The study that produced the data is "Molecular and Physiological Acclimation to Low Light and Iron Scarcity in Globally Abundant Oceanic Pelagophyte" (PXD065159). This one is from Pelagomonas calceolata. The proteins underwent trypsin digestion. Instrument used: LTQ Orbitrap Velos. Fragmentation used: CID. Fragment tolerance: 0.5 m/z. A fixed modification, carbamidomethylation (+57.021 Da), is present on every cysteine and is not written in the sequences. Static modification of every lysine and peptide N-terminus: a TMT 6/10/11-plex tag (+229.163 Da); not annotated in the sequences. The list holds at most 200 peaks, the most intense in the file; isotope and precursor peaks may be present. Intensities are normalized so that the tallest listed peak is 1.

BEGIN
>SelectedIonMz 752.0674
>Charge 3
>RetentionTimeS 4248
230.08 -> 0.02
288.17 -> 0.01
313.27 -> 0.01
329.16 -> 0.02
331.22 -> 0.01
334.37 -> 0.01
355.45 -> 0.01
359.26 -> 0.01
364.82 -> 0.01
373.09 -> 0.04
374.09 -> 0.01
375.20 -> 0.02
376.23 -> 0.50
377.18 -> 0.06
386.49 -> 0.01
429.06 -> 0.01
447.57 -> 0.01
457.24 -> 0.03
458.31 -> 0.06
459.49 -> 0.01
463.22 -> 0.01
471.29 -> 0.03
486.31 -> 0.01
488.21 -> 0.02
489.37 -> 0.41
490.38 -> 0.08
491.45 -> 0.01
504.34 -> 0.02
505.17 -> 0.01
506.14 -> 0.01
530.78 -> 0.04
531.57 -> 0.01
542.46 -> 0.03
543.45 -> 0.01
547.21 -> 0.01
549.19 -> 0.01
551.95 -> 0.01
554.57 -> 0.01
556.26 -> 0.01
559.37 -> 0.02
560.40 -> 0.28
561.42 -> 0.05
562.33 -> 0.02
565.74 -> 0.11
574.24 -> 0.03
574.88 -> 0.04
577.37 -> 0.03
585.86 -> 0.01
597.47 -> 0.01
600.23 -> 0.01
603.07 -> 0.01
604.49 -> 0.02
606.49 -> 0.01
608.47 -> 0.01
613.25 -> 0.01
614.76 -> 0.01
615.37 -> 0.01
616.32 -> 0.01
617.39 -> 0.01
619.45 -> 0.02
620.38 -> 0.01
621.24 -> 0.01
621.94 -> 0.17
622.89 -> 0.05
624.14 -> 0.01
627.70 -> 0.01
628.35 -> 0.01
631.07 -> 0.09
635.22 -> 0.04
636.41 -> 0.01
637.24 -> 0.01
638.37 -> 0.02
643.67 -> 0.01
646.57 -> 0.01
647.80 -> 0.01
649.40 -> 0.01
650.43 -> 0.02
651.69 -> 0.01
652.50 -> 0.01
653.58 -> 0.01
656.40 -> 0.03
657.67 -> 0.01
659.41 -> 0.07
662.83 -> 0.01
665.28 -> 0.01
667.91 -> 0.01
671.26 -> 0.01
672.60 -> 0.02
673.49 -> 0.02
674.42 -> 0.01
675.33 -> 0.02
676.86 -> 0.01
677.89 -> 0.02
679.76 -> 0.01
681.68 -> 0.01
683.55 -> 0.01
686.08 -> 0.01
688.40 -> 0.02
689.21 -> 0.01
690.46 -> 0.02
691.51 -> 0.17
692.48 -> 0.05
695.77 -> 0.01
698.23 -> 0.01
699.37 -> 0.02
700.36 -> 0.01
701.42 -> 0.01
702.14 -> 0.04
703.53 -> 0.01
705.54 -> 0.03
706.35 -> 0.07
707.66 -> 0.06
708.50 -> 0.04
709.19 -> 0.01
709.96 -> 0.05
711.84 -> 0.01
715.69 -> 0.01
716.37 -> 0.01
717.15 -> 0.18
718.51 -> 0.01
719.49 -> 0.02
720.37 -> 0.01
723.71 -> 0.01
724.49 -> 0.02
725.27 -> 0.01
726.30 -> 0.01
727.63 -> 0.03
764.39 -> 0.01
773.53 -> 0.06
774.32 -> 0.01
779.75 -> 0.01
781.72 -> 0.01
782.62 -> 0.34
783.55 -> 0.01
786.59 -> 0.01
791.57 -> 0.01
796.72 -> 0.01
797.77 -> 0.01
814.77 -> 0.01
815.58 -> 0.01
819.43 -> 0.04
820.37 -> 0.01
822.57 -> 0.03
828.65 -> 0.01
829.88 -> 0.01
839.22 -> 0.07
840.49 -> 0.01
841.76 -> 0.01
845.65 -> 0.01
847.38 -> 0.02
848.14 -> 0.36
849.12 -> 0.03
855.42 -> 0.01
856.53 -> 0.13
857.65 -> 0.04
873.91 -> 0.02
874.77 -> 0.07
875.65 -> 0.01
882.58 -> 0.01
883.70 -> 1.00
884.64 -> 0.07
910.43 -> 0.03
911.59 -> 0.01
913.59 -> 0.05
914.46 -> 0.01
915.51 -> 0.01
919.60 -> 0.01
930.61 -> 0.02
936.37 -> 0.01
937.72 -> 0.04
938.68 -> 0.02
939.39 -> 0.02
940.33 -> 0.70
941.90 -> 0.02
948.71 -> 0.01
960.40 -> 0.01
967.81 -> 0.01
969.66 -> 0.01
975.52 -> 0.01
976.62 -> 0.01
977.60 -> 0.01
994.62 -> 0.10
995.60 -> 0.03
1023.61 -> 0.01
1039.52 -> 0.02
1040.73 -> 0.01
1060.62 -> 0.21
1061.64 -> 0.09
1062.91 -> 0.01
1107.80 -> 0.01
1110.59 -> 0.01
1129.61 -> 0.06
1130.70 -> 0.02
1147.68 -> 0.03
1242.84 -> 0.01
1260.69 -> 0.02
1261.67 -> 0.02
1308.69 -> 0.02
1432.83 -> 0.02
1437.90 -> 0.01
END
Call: VEPTAEGFSLGDMMALK
Confidence: 99%
Modified residues: only the fixed ones
Calculated mass: 2253.1791 Da
Mass error: +0.6 ppm
Explained intensity: 66%
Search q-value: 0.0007
Protein match: EF-hand domain-containing protein (PECAL_1P13140, A0A8J2SFN3)
Residues: 1344-1360
Ion assignments: y1 376.23 | y1 M+1 377.18 | b2 458.31 | b2 M+1 459.49 | y2 489.37 | y2 M+1 490.38 | b8++ 530.78 | y3-H2O 542.46 | y3-H2O M+1 543.45 | y3 560.40 | y3 M+1 561.42 | b10-H2O++ 621.94 | b10++ 631.07 | b11-H2O++ 650.43 | b4 656.40 | b11++ 659.41 | y4-H2O 673.49 | y4 691.51 | y4 M+1 692.48 | b12++ 717.15 | b13++ 782.62 | y5 822.57 | b14++ 848.14 | b6 856.53 | b6 M+1 857.65 | b15++ 883.70 | b7 913.59 | b7 M+1 914.46 | b16++ 940.33 | y7 994.62 | y7 M+1 995.60 | b8 1060.62 | b8 M+1 1061.64 | b9-H2O 1129.61 | b9-H2O M+1 1130.70 | b9 1147.68